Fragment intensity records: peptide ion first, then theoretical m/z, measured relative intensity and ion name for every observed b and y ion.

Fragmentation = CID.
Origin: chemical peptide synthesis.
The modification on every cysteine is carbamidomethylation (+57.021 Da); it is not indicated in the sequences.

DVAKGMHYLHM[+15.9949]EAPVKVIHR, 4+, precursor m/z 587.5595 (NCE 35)
175.1190 7 y1+
175.4483 7 y4+++
213.1346 2 y3++
215.1026 9 b2+
218.1466 1 y5+++
236.1317 1 b5++
247.1234 1 b7+++
251.1694 3 y6+++
262.6688 5 y4++
283.5204 1 y7+++
286.1397 4 b3+
301.4778 2 b8+++
301.6520 2 b6++
307.1994 1 y8+++
312.1779 12 y2+
326.7163 11 y5++
339.1725 1 b9+++
350.2136 2 y9+++
370.1814 10 b7++
376.2505 2 y6++
399.2254 2 y10+++
414.2347 5 b4+
425.2619 60 y3+
451.7131 13 b8++
471.2562 4 b5+
482.6064 8 y12+++
500.5638 21 b13+++
508.2551 8 b9++
524.3303 69 y4+
524.8167 69 y9++
532.9148 12 b14+++
536.9608 12 y13+++
565.9376 25 b15+++
576.7845 15 b10++
598.3344 21 y10++
602.2966 8 b6+
608.6359 10 b16+++
626.3273 11 y15+++
641.6587 12 b17+++
650.3022 13 b11++
652.4253 30 y5+
666.8639 51 y11++
679.3534 10 b18+++
711.7118 100 y18+++
714.8235 40 b12++
723.4059 43 y12++
725.0397 19 b19+++
739.3556 26 b7+
750.3421 44 b13++
751.4937 24 y6+
798.8685 4 b14++
804.9376 21 y13++
848.4027 76 b15++
848.5465 76 y7+
873.4670 3 y14++
902.4189 7 b8+
912.4502 13 b16++
919.5836 3 y8+
961.9844 1 b17++
967.4980 5 y16++
1015.5030 10 b9+
1018.5264 2 b18++
1031.5455 1 y17++
1048.6262 2 y9+
1116.5983 1 y19++
1152.5619 1 b10+
1195.6616 1 y10+
1299.5973 1 b11+
1332.7205 1 y11+
1428.6399 1 b12+
1499.6770 1 b13+

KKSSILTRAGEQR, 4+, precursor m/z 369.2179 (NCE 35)
115.4146 1 b3+++
129.1022 2 b2++
144.4253 1 b4+++
152.0924 1 y2++
172.6183 1 b3++
175.1190 2 y1+
182.1200 1 b5+++
216.1343 1 b4++
216.6137 1 y3++
239.4648 1 y6+++
245.1244 1 y4++
257.1972 1 b2+
272.6763 7 b5++
273.1473 3 y7+++
280.6430 1 y5++
303.1775 9 y2+
310.8420 28 y8+++
329.2100 5 b9+++
329.2183 5 b6++
344.2292 2 b3+
348.5367 8 y9+++
358.6935 5 y6++
377.5474 1 y10+++
391.2313 3 b11+++
406.5581 1 y11+++
409.2174 100 y7++
431.2613 3 b4+
432.2201 2 y3+
433.9175 2 b12+++
465.7594 93 y8++
489.2416 1 y4+
493.3113 1 b9++
521.8220 1 b10++
522.3015 3 y9++
544.3453 4 b5+
560.2787 1 y5+
565.8174 1 y10++
586.3433 1 b11++
609.3335 1 y11++
650.3726 1 b12++
657.4294 1 b6+
716.3798 1 y6+
758.4771 1 b7+

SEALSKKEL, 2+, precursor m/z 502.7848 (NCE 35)
217.0819 51 b2+
259.1708 1 y4++
261.1445 3 y2+
288.1190 46 b3+
302.6869 2 y5++
359.2289 4 y6++
389.2395 15 y3+
394.7475 100 y7++
401.2031 8 b4+
437.2375 54 b8++
459.2687 11 y8++
488.2351 6 b5+
517.3344 10 y4+
604.3665 57 y5+
616.3301 3 b6+
717.4505 30 y6+
744.4250 16 b7+
788.4876 43 y7+
873.4677 3 b8+
917.5302 1 y8+

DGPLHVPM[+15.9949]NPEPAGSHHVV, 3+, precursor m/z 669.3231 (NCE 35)
217.1547 1 y2+
246.1399 1 y4++
270.1085 1 b3+
310.1635 1 b6++
318.1666 1 y6++
354.2136 1 y3+
358.6899 1 b7++
383.1925 1 b4+
402.2116 28 y8++
432.2076 2 b8++
466.7329 3 y9++
489.2291 9 b9++
491.2725 2 y4+
515.2593 13 y10++
520.2514 6 b5+
537.7555 14 b10++
572.2807 2 y11++
578.3045 2 y5+
602.2768 47 b11++
619.3198 16 b6+
635.3260 9 y6+
645.7984 1 y12++
686.3217 10 b13++
694.3248 15 y13++
706.3631 4 y7+
714.8325 1 b14++
716.3726 2 b7+
743.8590 8 y14++
758.3484 1 b15++
803.4158 100 y8+
812.3884 6 y15++
826.8779 1 b16++
863.4080 8 b8+
868.9305 1 y16++
895.4073 9 b17++
917.4568 1 y17++
932.4584 2 y9+
977.4509 22 b9+
1029.5112 5 y10+
1074.5037 1 b10+
1143.5542 1 y11+
1203.5463 11 b11+
1387.6423 1 y13+
1428.6576 1 b14+
1515.6897 1 b15+

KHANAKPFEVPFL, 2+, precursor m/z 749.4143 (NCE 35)
266.1612 1 b2+
279.1703 5 y2+
337.1983 3 b3+
374.2166 2 b7++
376.2231 51 y3+
451.2412 1 b4+
475.2915 8 y4+
512.2722 1 b9++
522.2783 9 b5+
524.2973 1 y9++
561.8063 12 b10++
581.3188 1 y10++
604.3341 1 y5+
610.3328 32 b11++
650.3733 17 b6+
683.8669 71 b12++
685.3668 72 y12++
848.4553 12 y7+
894.4944 4 b8+
976.5502 5 y8+
1023.5370 8 b9+
1047.5874 2 y9+
1122.6055 100 b10+
1161.6302 6 y10+
1219.6582 1 b11+
1232.6674 8 y11+
1369.7263 1 y12+

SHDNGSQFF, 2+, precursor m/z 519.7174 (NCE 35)
166.0863 35 y1+
225.0982 2 b2+
256.0984 1 b5++
313.1547 80 y2+
340.1252 2 b3+
363.6437 5 b7++
437.1779 72 b8++
441.2133 7 y3+
454.1681 6 b4+
476.2014 2 y8++
511.1895 52 b5+
528.2453 1 y4+
585.2667 2 y5+
598.2216 13 b6+
699.3097 1 y6+
726.2802 100 b7+
814.3366 2 y7+
873.3486 100 b8+

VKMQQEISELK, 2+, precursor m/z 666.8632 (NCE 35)
228.1707 8 b2+
260.1969 16 y2+
295.1814 1 y5++
308.1678 1 b5++
359.2112 9 b3+
389.2395 3 y3+
429.2311 1 b7++
472.7471 1 b8++
476.2715 17 y4+
487.2697 3 b4+
537.2684 3 b9++
553.2816 4 y9++
589.3555 10 y5+
593.8105 1 b10++
615.3283 6 b5+
617.3290 43 y10++
718.3981 12 y6+
744.3709 6 b6+
846.4567 21 y7+
857.4550 13 b7+
944.4870 4 b8+
974.5153 27 y8+
1073.5295 35 b9+
1105.5558 100 y9+
1186.6136 17 b10+
1233.6508 1 y10+

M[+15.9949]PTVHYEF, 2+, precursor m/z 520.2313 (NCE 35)
166.0863 9 y1+
245.0954 10 b2+
295.1288 2 y2+
298.1292 1 y4++
346.1431 1 b3+
373.1705 15 b6++
398.1872 1 y6++
437.6918 100 b7++
445.2115 2 b4+
446.7136 9 y7++
458.1922 6 y3+
582.2704 12 b5+
595.2511 4 y4+
694.3195 4 y5+
745.3338 16 b6+
795.3672 9 y6+
874.3763 15 b7+
892.4199 8 y7+

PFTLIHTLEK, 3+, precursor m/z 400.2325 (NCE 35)
138.5813 1 y2++
147.1128 11 y1+
195.1234 1 y3++
245.1284 21 b2+
245.6472 21 y4++
276.1554 3 y2+
314.1767 24 y5++
346.1761 11 b3+
355.2052 31 b6++
405.7291 8 b7++
427.2607 11 y7++
459.2602 17 b4+
462.2711 6 b8++
477.7846 100 y8++
490.2871 37 y4+
551.3188 91 y9++
572.3442 12 b5+
627.3461 18 y5+
709.4032 2 b6+
740.4301 12 y6+
810.4509 1 b7+
853.5142 4 y7+
923.5349 1 b8+
954.5618 1 y8+
1052.5775 1 b9+

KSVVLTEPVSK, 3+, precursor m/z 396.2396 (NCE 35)
147.1128 12 y1+
167.1103 1 y3++
215.6366 56 y4++
234.1448 6 y2+
264.1812 29 b5++
280.1579 7 y5++
314.7050 51 b6++
330.6818 52 y6++
333.2133 6 y3+
379.2263 64 b7++
387.2238 56 y7++
414.2711 70 b4+
427.7527 5 b8++
430.2660 100 y4+
436.7580 5 y8++
477.2870 7 b9++
486.2922 4 y9++
520.8030 36 b10++
527.3552 45 b5+
559.3086 35 y5+
628.4028 9 b6+
660.3563 64 y6+
757.4454 14 b7+
773.4404 2 y7+
854.4982 1 b8+